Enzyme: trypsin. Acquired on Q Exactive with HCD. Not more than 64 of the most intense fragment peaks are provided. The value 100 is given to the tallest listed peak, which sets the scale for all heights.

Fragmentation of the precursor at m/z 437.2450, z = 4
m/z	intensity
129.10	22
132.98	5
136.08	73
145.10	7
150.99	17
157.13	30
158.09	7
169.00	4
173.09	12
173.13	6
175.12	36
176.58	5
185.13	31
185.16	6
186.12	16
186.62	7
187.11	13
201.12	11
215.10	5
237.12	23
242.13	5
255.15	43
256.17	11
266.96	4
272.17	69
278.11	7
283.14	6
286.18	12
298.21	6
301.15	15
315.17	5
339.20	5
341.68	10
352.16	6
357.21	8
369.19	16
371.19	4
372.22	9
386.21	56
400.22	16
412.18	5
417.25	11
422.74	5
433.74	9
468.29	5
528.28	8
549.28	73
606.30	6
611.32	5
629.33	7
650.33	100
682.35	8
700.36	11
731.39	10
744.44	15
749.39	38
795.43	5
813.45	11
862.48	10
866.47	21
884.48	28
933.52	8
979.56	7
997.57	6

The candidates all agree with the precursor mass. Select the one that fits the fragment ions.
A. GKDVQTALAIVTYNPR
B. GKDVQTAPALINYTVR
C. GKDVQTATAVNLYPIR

Choose A, GKDVQTALAIVTYNPR.

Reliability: high
Identified fragments: 136.08 Imm-Y, 145.10 int(TA-CO), 157.13 int(AL-CO), 158.09 y1-NH3, 173.09 int(TA), 173.13 int(VT-CO), 175.12 y1, 185.13 int(AL), 186.12 b2, 187.11 int(DV-CO), 201.12 int(VT), 215.10 int(DV), 255.15 y2-NH3, 256.17 int(ALA), 272.17 y2, 278.11 int(YN), 283.14 b3-H2O, 286.18 int(TAL), 298.21 int(LAI), 301.15 b3, 315.17 b6^2+, 341.68 b7-H2O^2+, 357.21 int(TALA), 369.19 y3-NH3, 372.22 a4, 386.21 y3, 400.22 b4, 422.74 y7-H2O^2+, 433.74 b9-H2O^2+, 528.28 b5, 549.28 y4, 611.32 b6-H2O, 629.33 b6, 650.33 y5, 682.35 b7-H2O, 700.36 b7, 731.39 y6-H2O, 749.39 y6, 795.43 b8-H2O, 813.45 b8, 862.48 y7, 866.47 b9-H2O, 884.48 b9, 933.52 y8, 979.56 b10-H2O, 997.57 b10